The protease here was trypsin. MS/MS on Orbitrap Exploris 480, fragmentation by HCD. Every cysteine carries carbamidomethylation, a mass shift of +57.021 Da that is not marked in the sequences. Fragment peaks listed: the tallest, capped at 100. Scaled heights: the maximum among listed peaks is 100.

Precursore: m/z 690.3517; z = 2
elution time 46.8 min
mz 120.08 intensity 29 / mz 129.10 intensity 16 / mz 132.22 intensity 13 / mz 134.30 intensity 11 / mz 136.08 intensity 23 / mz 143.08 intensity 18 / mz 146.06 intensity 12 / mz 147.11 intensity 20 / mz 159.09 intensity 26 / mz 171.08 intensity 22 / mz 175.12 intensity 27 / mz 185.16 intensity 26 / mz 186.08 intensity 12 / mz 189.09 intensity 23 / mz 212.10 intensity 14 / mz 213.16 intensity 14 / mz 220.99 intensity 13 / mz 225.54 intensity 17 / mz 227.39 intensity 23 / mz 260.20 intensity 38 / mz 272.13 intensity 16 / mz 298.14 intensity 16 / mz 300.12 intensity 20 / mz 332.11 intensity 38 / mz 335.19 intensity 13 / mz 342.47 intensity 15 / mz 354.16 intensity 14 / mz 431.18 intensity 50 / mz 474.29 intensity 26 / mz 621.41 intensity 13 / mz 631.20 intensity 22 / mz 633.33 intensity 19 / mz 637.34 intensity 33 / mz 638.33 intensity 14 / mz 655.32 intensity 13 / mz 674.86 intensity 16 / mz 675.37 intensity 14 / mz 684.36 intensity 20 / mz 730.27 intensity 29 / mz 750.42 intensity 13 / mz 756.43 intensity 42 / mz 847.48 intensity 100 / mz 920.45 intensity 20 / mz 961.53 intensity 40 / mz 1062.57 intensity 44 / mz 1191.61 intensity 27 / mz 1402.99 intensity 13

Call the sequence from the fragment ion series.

In neutral form, the 2+ precursor at m/z 690.3517 has a mass of 1378.689 Da.

y ions: C-terminus first, starting mass water plus a proton (19.018):
y1 175.12: +156.10 = R
y3 474.29: +299.17 = possibly L/I + W
y4 637.34: +163.05 = Y
y5 750.42: +113.08 = L/I
y6 847.48: +97.06 = P
y7 961.53: +114.05 = N
y8 1062.57: +101.04 = T
y9 1191.61: +129.04 = E
From the last y ion to the whole peptide (MH+): 188.09 = possibly S + T

What the steps support is [188.09]ETNPLY[299.17]R; they leave the rest open. Leu and Ile weigh the same, so both are written L.

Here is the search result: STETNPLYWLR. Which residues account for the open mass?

ST accounts for the 188.09 gap (calc. 188.080).
WL accounts for the 299.17 gap (calc. 299.163).
The peptide's calculated mass is 1378.688 Da.

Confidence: almost certain
Labelled peaks: 136.08 -> imm Y, 159.09 -> imm W, 171.08 -> b2-18, 175.12 -> y1, 189.09 -> b2, 212.10 -> internal-NP, 300.12 -> b3-18, 474.29 -> y3, 637.34 -> y4, 638.33 -> y10-17^2, 750.42 -> y5, 847.48 -> y6, 961.53 -> y7, 1062.57 -> y8, 1191.61 -> y9